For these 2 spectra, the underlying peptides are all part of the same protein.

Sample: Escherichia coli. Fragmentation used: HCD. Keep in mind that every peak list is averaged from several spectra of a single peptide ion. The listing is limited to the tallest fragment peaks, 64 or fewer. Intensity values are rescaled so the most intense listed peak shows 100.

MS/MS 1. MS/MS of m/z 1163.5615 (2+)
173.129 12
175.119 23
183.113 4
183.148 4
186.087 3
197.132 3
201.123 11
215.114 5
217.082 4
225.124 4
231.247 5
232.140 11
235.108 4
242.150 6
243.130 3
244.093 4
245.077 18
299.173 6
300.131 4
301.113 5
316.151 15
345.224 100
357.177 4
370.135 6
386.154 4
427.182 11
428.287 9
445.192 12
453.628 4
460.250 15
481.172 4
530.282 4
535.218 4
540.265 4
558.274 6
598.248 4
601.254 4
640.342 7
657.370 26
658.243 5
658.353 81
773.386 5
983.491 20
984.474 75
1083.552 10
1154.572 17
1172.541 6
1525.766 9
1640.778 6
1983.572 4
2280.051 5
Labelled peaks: y3 (345.224); y6 (658.353); y9 (984.474); y1 (175.119); internal DE (245.077); y11 (1154.572); b3 (316.151); y4 (460.250); a2 (173.129); b4 (445.192); b4-H2O (427.182); b2 (201.123); y2 (232.140); y10 (1083.552); y15 (1525.766); y6-H2O (640.342); y16 (1640.778); internal QVA (299.173); b11 (1172.541); internal LQ (242.150); b5 (558.274); y7 (773.386); y2-NH3 (215.114); internal QDG (301.113); a5 (530.282); b5-H2O (540.265); b2-H2O (183.113); internal EL-H2O (225.124); internal TN[Deamidated] (217.082); internal LQD (357.177); internal QD (244.093); internal EL (243.130); internal VP (197.132)
ID: SLDELQDGSQVAVPNDPTN[Deamidated]LGR
Conf.: 0.99

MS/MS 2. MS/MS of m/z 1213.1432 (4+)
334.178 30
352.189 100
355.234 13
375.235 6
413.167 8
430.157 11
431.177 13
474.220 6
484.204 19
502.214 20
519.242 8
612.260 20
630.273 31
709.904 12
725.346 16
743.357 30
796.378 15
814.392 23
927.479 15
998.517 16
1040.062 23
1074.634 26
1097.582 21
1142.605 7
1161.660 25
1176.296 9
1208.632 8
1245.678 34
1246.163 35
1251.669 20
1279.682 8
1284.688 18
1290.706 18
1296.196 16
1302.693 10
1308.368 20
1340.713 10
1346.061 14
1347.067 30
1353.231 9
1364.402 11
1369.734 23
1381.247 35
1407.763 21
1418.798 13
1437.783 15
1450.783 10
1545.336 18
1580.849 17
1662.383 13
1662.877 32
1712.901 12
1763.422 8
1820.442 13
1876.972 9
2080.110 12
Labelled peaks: y25++ (1381.247); y22++ isotope (1246.163); y22++ (1245.678); y14 (1662.877); b6 (630.273); b7 (743.357); y9 (1074.634); y10 (1161.660); b8 (814.392); y38+++ (1369.734); y18++ (1040.062); b11 (1097.582); b14-H2O (1407.763); b6-H2O (612.260); y34+++ (1251.669); y36+++ (1308.368); b5 (502.214); b5-H2O (484.204); y28++ (1545.336); y11 (1290.706); y35+++ (1284.688); y29++ (1580.849); y23++ (1296.196); b7-H2O (725.346); b10 (998.517); y26++ (1437.783); b8-H2O (796.378); b9 (927.479); y12 (1418.798); internal ALAV (355.234); y30++ (1662.383); y33++ (1820.442); b4 (431.177); y12++ (709.904); y31++ (1712.901); internal DDAQ (430.157); y34++ (1876.972); precursor-H2O++++ (1208.632); b4-H2O (413.167); y32++ (1763.422); a5 (474.220); y3 (375.235)
ID: SLDDAQIALAVINTTYASQIGLTPAKDGIFVEDKESPYVNLIVTR
Conf.: 0.99

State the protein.
D-methionine-binding lipoprotein MetQ (metQ, P28635).

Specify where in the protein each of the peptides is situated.
SLDELQDGSQVAVPNDPTNLGR (123-144), SLDDAQIALAVINTTYASQIGLTPAKDGIFVEDKESPYVNLIVTR (190-234).

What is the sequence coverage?
67 of 271 amino acid residues (25%).